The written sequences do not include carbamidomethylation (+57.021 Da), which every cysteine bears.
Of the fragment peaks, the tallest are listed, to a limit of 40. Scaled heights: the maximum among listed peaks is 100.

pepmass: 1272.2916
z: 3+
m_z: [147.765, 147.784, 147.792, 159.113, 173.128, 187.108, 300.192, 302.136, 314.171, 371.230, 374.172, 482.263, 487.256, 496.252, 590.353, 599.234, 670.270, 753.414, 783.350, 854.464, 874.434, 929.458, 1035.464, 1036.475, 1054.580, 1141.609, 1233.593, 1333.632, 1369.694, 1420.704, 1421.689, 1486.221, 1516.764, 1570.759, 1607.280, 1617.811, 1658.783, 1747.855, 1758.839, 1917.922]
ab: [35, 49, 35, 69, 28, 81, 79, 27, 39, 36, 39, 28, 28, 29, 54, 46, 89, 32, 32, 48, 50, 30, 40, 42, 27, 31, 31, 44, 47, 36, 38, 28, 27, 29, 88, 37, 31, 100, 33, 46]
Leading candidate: no confident match
Neutral mass: 3813.853 Da

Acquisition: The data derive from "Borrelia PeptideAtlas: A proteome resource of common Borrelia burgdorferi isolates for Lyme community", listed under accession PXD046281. The analysed material came from Borreliella burgdorferi. Recorded for this sample: run type: fraction series; strain: B31-5A4; extract: total proteome, high pH reversed-phase fractionation; fraction: fraction 9.